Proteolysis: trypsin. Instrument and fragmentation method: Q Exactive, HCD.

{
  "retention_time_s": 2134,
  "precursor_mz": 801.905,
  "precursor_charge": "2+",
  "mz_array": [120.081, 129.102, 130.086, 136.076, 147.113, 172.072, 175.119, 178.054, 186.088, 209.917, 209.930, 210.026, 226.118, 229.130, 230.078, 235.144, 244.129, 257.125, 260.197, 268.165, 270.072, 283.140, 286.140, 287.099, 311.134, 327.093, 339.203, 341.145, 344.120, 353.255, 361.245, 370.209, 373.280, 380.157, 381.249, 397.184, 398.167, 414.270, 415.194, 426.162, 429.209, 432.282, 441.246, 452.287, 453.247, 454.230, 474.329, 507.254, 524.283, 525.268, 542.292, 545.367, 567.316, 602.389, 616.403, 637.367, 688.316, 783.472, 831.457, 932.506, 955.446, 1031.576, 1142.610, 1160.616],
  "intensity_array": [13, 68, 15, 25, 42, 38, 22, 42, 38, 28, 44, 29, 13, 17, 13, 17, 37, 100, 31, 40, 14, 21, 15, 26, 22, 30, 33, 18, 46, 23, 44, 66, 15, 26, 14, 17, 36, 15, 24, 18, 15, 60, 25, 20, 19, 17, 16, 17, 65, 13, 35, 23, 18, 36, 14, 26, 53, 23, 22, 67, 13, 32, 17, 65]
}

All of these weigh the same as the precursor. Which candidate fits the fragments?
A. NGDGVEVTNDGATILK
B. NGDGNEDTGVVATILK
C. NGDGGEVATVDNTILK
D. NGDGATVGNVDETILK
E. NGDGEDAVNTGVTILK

Option A. Count of matched b and y ions: 13 for A, 8 for B, 7 for C, 7 for D and 7 for E.

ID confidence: 99%
Explained peaks: 147.113 is y1, 260.197 is y2, 373.280 is y3, 474.329 is y4, 545.367 is y5, 602.389 is y6, 831.457 is y8, 932.506 is y9, 1031.576 is y10, 1160.616 is y11, 172.072 is b2, 287.099 is b3, 344.120 is b4, 129.102 is y1-H2O, 130.086 is y1-NH3, 1142.610 is y11-H2O, 270.072 is b3-NH3, 327.093 is b4-NH3, 426.162 is b5-NH3, 230.078 is internal GDG, 286.140 is internal GVE